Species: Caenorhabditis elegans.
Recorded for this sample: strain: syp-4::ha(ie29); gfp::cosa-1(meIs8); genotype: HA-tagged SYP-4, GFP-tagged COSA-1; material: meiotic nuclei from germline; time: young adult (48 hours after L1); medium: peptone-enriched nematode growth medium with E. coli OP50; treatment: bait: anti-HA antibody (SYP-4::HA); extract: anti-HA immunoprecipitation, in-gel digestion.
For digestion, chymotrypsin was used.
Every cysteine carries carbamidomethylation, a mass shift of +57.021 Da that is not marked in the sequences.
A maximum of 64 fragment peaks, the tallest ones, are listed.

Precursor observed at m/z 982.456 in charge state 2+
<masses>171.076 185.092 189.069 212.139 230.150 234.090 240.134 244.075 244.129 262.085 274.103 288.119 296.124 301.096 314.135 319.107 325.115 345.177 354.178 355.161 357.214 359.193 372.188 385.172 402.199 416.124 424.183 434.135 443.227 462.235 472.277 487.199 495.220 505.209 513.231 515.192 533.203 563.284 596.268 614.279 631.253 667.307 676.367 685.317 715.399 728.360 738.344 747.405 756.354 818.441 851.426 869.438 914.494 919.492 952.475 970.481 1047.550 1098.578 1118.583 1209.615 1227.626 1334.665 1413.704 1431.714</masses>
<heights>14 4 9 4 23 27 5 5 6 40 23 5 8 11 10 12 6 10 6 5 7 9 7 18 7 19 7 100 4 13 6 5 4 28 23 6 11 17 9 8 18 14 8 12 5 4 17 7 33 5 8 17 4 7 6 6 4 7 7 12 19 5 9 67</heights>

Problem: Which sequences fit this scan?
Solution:
1) CTGDVPSEAQTAAITKEW (confidence 0.99)

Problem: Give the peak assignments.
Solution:
ion	m/z
y3	462.235
y4	563.284
y5	676.367
y6	747.405
y7	818.441
y8	919.492
y9	1047.550
y10	1118.583
y12	1334.665
y13	1431.714
b2	262.085
b3	319.107
b4	434.135
b5	533.203
y13-H2O	1413.704
b2-H2O	244.075
b3-H2O	301.096
b4-H2O	416.124
b5-H2O	515.192
a2	234.090
a5	505.209
int(PS)	185.092
int(TK-H2O)	212.139
int(TK)	230.150
int(TAA)	244.129
int(TGD)	274.103
int(SEA)	288.119
int(PSE-H2O)	296.124
int(PSE)	314.135
int(TAAI)	357.214
int(TKE)	359.193
int(AQTA)	372.188
int(PSEA)	385.172
int(ITKE)	472.277
int(PSEAQ)	513.231
int(PSEAQT)	614.279

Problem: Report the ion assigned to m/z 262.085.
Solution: m/z 262.085 corresponds to b2, i.e. the first 2 residues (CT), charge 1+.